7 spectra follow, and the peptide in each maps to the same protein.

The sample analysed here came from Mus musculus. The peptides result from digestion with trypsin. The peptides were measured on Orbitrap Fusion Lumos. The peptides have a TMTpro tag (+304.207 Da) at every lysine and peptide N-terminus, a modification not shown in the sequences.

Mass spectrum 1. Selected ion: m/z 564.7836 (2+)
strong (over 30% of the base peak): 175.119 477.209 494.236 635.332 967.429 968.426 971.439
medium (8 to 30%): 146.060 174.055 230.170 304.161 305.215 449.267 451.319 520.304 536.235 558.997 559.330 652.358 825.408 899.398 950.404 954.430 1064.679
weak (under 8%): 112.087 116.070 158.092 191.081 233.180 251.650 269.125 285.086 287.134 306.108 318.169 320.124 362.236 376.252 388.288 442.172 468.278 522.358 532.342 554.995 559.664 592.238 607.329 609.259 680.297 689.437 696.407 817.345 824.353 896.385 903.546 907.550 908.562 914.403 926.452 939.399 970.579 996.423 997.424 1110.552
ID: GSADW(kyn)ER
Probability: 0.90
Interpreted peaks:
112.087	immonium R-NH3
158.092	y1-NH3
175.119	y1
287.134	y2-NH3
304.161	y2
305.215	tag ion
306.108	int DW(kyn)
320.124	int W(kyn)E
362.236	b1
449.267	b2
477.209	y3-NH3
494.236	y3
520.304	b3
592.238	y4-NH3
609.259	y4
635.332	b4
680.297	y5
825.408	b5

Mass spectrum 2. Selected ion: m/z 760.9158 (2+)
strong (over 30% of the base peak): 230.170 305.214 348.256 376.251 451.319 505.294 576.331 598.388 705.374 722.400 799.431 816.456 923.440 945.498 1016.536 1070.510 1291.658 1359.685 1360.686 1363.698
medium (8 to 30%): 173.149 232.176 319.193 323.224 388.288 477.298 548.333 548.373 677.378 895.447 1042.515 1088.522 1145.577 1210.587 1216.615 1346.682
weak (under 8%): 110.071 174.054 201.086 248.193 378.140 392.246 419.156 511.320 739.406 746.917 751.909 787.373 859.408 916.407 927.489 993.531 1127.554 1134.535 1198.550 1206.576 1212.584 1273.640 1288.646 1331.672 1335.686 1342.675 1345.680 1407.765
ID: AEAEW(diox)FK
Probability: 0.90
Interpreted peaks:
201.086	int EA
305.214	tag ion
348.256	a1
376.251	b1
419.156	int AEW(diox)
451.319	y1
477.298	a2
505.294	b2
548.333	a3
576.331	b3
598.388	y2
677.378	a4
705.374	b4
751.909	p-H2O(2+)
799.431	y3-NH3
816.456	y3
895.447	a5
923.440	b5
927.489	y4-H2O
945.498	y4
1016.536	y5
1042.515	a6
1070.510	b6
1145.577	y6

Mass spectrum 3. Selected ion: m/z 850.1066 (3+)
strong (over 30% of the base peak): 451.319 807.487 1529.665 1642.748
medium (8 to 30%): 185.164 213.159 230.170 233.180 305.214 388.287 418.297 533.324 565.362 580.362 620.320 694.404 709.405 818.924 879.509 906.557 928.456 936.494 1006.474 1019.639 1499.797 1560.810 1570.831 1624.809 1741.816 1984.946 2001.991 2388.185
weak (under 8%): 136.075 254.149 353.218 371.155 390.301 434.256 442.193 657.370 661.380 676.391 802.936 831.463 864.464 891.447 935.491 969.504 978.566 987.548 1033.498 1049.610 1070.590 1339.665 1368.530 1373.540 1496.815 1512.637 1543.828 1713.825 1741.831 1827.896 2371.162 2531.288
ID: EADRN(deam)DSGTYDLVLENK
Probability: 0.99
Interpreted peaks:
136.075	immonium Y
185.164	int LV-CO
213.159	int LV
305.214	tag ion
434.256	b1
451.319	y1
565.362	y2
620.320	b3
676.391	y3-H2O
694.404	y3
807.487	y4
891.447	b5
906.557	y5
1006.474	b6
1019.639	y6
1512.637	b11-NH3
1529.665	b11
1642.748	b12
1713.825	a13
1741.816	b13

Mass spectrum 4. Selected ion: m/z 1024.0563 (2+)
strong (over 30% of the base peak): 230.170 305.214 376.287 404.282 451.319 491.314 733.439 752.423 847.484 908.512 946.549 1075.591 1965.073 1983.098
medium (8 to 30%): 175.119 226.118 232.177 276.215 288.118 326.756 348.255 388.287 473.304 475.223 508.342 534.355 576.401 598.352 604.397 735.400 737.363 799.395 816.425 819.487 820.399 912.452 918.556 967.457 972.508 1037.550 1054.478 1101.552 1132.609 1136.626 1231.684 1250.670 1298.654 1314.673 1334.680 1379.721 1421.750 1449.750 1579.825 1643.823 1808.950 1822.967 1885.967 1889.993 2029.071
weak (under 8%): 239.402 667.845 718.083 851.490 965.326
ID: VSLENVEGVW(diox)M(ox)K
Probability: 0.90
Interpreted peaks:
305.214	tag ion
376.287	a1
404.282	b1
451.319	y1
473.304	b2-H2O
491.314	b2
534.355	y2-CH4SO
576.401	a3
598.352	y2
604.397	b3
733.439	b4
752.423	y3-CH4SO
799.395	y3-NH3
816.425	y3
819.487	a5
847.484	b5
851.490	y4-CH4SO
908.512	y5-CH4SO
918.556	a6
946.549	b6
972.508	y5
1037.550	y6-CH4SO
1075.591	b7
1101.552	y6
1132.609	b8
1136.626	y7-CH4SO
1231.684	b9
1250.670	y8-CH4SO
1314.673	y8
1421.750	a10
1449.750	b10
1579.825	y11-CH4SO
1643.823	y11

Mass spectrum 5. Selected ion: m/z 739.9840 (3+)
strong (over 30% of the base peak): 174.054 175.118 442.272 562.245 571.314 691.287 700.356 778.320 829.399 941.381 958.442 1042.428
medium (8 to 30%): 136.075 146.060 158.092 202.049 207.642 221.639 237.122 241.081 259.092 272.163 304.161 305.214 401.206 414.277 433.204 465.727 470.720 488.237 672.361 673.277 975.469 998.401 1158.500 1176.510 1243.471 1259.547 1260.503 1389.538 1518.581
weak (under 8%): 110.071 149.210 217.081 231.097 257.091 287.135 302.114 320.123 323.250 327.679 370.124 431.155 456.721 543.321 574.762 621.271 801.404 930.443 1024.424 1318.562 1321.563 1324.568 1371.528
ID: HEEEEW(diox)TYSEEEER
Probability: 0.90
Interpreted peaks:
110.071	immonium H
136.075	immonium Y
158.092	y1-NH3
175.118	y1
217.081	int SE
221.639	b1(2+)
231.097	int EE-CO
241.081	int EE-H2O
259.092	int EE
287.135	y2-NH3
302.114	int W(diox)T-H2O
304.161	y2
305.214	tag ion
320.123	int W(diox)T
414.277	a1
433.204	y3
442.272	b1
470.720	b5-H2O(2+)
543.321	a2
562.245	y4
571.314	b2
672.361	a3
673.277	y5-H2O
691.287	y5
700.356	b3
778.320	y6
801.404	a4
829.399	b4
930.443	a5
941.381	y7
958.442	b5
1024.424	y8-H2O
1042.428	y8
1158.500	b6-H2O
1176.510	b6
1243.471	y9-NH3
1259.547	b7-H2O
1260.503	y9
1371.528	y10-H2O
1389.538	y10
1518.581	y11

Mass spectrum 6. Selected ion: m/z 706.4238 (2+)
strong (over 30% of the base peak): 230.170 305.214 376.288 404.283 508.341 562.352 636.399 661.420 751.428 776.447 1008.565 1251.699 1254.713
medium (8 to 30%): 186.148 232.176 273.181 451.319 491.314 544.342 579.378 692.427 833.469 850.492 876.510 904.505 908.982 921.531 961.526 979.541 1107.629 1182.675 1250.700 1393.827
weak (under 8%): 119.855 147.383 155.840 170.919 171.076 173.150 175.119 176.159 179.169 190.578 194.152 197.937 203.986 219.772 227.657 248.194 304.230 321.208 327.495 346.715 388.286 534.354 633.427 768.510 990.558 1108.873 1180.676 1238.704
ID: VSAVN(deam)GAGK
Probability: 0.99
Interpreted peaks:
305.214	tag ion
376.288	a1
404.283	b1
451.319	y1
491.314	b2
508.341	y2
534.354	a3
544.342	b3-H2O
562.352	b3
579.378	y3
633.427	a4
636.399	y4
661.420	b4
751.428	y5
776.447	b5
833.469	b6
850.492	y6
876.510	a7
904.505	b7
921.531	y7
961.526	b8
990.558	y8-H2O
1008.565	y8

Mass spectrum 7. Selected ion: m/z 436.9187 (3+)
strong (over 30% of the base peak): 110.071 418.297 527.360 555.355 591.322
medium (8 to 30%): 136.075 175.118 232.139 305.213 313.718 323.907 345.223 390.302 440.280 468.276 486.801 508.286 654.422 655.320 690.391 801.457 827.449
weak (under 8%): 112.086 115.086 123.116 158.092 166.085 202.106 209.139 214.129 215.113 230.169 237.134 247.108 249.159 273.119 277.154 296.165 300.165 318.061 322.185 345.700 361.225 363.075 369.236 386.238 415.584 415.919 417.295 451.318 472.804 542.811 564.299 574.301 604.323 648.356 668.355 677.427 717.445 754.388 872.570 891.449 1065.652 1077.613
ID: LHVM(ox)YIGR
Probability: 0.99
Interpreted peaks:
110.071	immonium H
112.086	immonium R-NH3
136.075	immonium Y
158.092	y1-NH3
175.118	y1
209.139	int HV-CO
214.129	y2-H2O
215.113	y2-NH3
232.139	y2
237.134	int HV
247.108	int VM(ox)
249.159	int YI-CO
277.154	int YI
305.213	tag ion
345.223	y3
390.302	a1
415.584	p-CH4SO(3+)
418.297	b1
508.286	y4
527.360	a2
555.355	b2
591.322	y5-CH4SO
654.422	b3
655.320	y5
690.391	y6-CH4SO
754.388	y6
801.457	b4
827.449	y7-CH4SO
891.449	y7
1077.613	b6

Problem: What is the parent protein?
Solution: Titin (Ttn, A2ASS6).